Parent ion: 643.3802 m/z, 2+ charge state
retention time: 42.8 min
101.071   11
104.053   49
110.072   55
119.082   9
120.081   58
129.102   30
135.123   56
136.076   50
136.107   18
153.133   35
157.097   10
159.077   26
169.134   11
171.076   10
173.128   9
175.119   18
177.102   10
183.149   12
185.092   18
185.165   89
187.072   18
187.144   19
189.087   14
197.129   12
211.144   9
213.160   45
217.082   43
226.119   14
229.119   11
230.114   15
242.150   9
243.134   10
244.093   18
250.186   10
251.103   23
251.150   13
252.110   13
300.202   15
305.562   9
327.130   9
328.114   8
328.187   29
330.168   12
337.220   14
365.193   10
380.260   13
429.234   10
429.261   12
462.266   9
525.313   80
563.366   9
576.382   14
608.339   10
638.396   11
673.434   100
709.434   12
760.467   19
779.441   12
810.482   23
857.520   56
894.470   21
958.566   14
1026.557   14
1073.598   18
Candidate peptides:
1. VLDTPSPPVNLK[Label:13C(6)], probability 0.99
Chemical formula: C52[13C]6H98N14O18 | Calculated monoisotopic mass: 1284.7385 Da | Error: +5.7 ppm | Matched intensity: 38% | Residues whose order the peaks leave open: V1-L2, P8-V9, N10-L11
Marked peaks: y1-18 135.123, y1-17 136.107, y1 153.133, a2 185.165, b2 213.160, b3 328.187, int. LDT 330.168, y6(2+) 337.220, y3 380.260, b4 429.234, y8(2+) 429.261, y5 576.382, y6 673.434, y7 760.467, y8 857.520, y9 958.566, y10 1073.598

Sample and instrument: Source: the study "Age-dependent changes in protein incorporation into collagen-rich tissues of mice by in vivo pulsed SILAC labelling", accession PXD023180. The biological material was derived from Mus musculus. Sample details: treatment: pulsed SILAC heavy lysine diet. Cleavage enzyme: trypsin. Fragmented by HCD.